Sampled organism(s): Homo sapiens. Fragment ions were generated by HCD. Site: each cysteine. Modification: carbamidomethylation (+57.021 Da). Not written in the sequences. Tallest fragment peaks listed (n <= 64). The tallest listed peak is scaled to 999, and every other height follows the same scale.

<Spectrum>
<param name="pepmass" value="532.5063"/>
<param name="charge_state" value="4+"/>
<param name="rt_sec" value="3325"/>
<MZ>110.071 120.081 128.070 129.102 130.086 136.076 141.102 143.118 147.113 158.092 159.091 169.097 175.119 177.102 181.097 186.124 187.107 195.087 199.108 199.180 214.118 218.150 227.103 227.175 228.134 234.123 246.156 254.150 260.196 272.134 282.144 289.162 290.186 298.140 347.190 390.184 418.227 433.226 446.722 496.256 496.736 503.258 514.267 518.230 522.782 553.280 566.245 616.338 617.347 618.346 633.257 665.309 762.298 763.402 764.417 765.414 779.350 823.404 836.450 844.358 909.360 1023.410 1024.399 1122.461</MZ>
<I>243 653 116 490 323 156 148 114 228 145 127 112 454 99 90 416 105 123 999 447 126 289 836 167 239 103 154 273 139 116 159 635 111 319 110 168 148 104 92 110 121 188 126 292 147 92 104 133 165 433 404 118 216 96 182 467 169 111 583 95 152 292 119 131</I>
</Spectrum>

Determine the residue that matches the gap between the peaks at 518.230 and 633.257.
Measured gap 115.027 versus residue mass 115.027: a match to aspartate (D).

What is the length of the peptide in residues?
Residue count: 18.

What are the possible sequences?
IINVGHSFHVNFEDNDNR
Reliability: near certain
Other possibilities: none in contention

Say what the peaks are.
| m/z | ion |
|---|---|
| 175.119 | y1 |
| 289.162 | y2 |
| 518.230 | y4 |
| 633.257 | y5 |
| 762.298 | y6 |
| 909.360 | y7 |
| 1023.410 | y8 |
| 844.358 | y14 2+ |
| 227.175 | b2 |
| 503.258 | b9 2+ |
| 158.092 | y1-NH3 |
| 272.134 | y2-NH3 |
| 617.347 | b6-NH3 |
| 199.180 | a2 |
| 110.071 | imm. H |
| 120.081 | imm. F |

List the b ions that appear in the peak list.
b2 and b9.

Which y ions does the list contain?
y1, y2, y4, y5, y6, y7, y8 and y14.

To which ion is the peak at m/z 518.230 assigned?
The ion at m/z 518.230 is y4, corresponding to the last 4 residues (NDNR), charge 1+.